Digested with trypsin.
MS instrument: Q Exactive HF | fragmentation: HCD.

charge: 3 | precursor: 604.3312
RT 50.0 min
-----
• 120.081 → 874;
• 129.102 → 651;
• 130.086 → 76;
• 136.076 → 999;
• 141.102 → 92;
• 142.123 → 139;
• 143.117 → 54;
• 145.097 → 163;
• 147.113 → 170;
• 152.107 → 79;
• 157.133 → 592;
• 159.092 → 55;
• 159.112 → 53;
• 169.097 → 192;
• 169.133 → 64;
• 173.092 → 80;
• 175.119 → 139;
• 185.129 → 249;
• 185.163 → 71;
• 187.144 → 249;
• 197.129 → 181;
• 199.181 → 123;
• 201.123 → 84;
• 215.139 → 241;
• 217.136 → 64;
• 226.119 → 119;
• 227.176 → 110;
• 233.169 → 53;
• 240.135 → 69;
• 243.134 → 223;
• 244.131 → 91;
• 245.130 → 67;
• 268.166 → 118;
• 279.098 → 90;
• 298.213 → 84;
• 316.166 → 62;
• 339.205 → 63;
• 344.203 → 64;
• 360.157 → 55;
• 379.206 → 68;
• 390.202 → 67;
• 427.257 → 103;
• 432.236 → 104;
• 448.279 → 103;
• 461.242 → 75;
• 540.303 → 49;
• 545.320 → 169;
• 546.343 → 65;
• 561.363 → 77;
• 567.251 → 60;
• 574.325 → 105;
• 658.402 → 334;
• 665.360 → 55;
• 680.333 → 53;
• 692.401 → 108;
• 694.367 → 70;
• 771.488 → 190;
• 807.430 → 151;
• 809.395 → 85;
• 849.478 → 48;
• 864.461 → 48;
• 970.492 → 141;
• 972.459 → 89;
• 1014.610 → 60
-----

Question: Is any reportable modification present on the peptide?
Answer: Yes, the peptide bears oxidation on M11.

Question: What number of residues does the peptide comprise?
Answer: Residue count: 16.

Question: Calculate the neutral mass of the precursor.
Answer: Evaluating 3 × (m/z − 1.00728) gives 1809.972 Da.

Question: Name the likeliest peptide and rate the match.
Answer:
#1 AIIEFPAVYDM(+15.99)LATIK, 90%

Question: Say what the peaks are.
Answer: 147.113 = y1 | 692.401 = y6 | 807.430 = y7 | 970.492 = y8 | 185.129 = b2 | 298.213 = b3 | 427.257 = b4 | 574.325 = b5 | 129.102 = y1-H2O | 130.086 = y1-NH3 | 157.133 = a2 | 268.166 = internal PAV | 316.166 = internal FPA | 390.202 = internal IEF | 120.081 = immonium F | 136.076 = immonium Y